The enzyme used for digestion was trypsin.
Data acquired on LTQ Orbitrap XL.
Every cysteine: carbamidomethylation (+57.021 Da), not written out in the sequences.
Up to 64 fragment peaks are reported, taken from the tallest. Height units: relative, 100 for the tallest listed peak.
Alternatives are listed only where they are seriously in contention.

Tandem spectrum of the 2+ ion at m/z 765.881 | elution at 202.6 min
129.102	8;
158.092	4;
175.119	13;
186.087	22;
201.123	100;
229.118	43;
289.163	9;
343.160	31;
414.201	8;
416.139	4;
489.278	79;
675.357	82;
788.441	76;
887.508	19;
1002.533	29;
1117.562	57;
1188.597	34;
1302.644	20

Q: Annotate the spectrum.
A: y1 (175.119), y2 (289.163), y4 (489.278), y5 (675.357), y6 (788.441), y7 (887.508), y8 (1002.533), y9 (1117.562), y10 (1188.597), y11 (1302.644), b2 (229.118), b3 (343.160), b4 (414.201), y1-NH3 (158.092), a2 (201.123), internal NA (186.087), internal NADD (416.139)

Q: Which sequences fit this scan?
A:
1. DLNADDVLWSLNR, probability 99%

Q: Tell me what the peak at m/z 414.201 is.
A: What appears at m/z 414.201 is b4, namely the first 4 residues (DLNA), charge 1+.